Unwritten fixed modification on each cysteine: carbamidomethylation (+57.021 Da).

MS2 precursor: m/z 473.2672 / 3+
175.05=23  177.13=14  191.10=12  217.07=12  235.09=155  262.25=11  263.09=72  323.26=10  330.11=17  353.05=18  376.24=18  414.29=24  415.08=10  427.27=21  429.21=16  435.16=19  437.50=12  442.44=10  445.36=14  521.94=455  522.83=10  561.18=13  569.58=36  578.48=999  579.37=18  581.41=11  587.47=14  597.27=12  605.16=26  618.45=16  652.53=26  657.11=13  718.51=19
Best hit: NFNLTGLILGNNK, probability 90%
Formula: C63H104N18O19
Order not shown by the fragments: L4-K13
Identified fragments: 414.29 [y4-H2O], 521.94 [y10(2+)], 578.48 [y11(2+)], 652.53 [y12(2+)]

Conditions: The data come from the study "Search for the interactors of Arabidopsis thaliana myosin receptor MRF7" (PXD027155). The specimen is from Arabidopsis thaliana. Sample details: strain: Col-0; material: whole seedlings; genotype: overexpression of GFP-ΔMRF7 (lacking DUF593); treatment: GFP-Trap pull-down; time: 2 weeks; medium: half-strength MS agar; extract: GFP-Trap co-immunoprecipitate, in-gel trypsin digest. The peptides result from digestion with trypsin. Spectra from LTQ Orbitrap Velos, fragmentation method CID. The fragment scans are low resolution (about ±0.5 m/z).